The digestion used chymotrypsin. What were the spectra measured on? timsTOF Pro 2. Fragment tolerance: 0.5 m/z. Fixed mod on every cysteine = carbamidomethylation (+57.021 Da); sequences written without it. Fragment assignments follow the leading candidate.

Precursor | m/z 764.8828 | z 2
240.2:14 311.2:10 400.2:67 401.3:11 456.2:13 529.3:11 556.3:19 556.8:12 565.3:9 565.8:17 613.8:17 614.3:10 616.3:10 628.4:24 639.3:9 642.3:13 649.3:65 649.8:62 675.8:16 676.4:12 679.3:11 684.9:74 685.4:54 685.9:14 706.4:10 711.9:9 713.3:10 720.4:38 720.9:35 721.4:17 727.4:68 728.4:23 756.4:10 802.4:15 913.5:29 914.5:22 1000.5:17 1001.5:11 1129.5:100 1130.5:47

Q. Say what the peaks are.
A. 400.2: y5+, 529.3: y6+ +E, 616.3: y7+ +S, 802.4: y9+ +GE, 628.4: b6+, 727.4: b7+ +V, 913.5: b9+ +GE, 1000.5: b10+ +S, 1129.5: b11+ +E, 565.3: b11++, 613.8: b12++ +P, 649.3: b13++ +A, 684.9: b14++ +A, 720.4: b15++ +A, 401.3: y5+ isotope, 728.4: b7+ isotope, 914.5: b9+ isotope, 1001.5: b10+ isotope, 1130.5: b11+ isotope

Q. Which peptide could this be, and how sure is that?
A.
1. RALESAVGESEPAAAA 0.99